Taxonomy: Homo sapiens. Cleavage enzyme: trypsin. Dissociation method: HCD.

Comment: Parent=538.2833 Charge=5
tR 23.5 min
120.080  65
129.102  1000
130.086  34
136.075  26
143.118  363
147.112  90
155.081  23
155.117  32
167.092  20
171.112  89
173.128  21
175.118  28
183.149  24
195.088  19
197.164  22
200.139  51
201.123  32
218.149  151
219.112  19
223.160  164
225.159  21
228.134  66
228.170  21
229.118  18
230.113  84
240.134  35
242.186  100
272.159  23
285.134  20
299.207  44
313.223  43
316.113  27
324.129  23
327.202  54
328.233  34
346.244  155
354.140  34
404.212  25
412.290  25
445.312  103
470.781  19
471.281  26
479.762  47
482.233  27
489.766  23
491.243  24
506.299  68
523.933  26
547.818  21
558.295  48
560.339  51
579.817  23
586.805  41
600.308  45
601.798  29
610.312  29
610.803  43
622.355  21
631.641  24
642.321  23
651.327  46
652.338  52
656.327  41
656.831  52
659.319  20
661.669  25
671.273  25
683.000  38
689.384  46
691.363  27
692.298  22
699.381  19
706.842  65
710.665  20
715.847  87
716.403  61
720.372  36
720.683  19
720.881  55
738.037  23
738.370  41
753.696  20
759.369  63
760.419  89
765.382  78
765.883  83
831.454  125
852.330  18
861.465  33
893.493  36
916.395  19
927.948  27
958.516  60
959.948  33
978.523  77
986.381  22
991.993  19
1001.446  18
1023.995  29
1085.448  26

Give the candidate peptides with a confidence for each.
IKAVTQKGNAM(ox)VEEGHFAAEDVKAK
Est. probability: 0.99

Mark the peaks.
y1 +K (147.11), y2 +A (218.15), y3 +K (346.24), y4 +V (445.31), y4(2+) (223.16), y5 +D (560.34), y6 +E (689.38), y7 +A (760.42), y8 +A (831.45), y9 +F (978.52), y9(2+) (489.77), y10(2+) +H (558.30), y11(2+) +G (586.81), y12(2+) +E (651.33), y13(2+) +E (715.85), y14(2+) +V (765.38), y18(2+) (959.95), y19(2+) +K (1024.00), y19(3+) (683.00), y21(3+) +TQ (759.37), b2 +IK (242.19), b3 +A (313.22), b4 +V (412.29), b9(2+) (470.78), b10(2+) +A (506.30), b11(2+) +M(ox) (579.82), y1-18 (129.10), y1-17 (130.09), y2-18 (200.14), y2-17 (201.12), y3-18 (328.23), y5-17(2+) (272.16), y12-18(2+) (642.32), y13-18(2+) (706.84), y18-64(2+) (927.95), y19-64(2+) (991.99), b2-17 (225.16), internal KAV (299.21), internal EEG (316.11), internal EGH (324.13), imm(F) (120.08), y14(2+) isotope (765.88)

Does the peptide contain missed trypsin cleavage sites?
3 missed: after K2, K7 and K23.

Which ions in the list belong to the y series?
y1, y2, y3, y4, y5, y6, y7, y8, y9, y10, y11, y12, y13, y14, y18, y19 and y21.

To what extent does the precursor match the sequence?
The calculated m/z comes out at 538.2822, for an error of +2.0 ppm.

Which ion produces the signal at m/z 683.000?
m/z 683.000 is labelled y19(3+), which refers to the last 19 residues (KGNAMVEEGHFAAEDVKAK), charge 3+.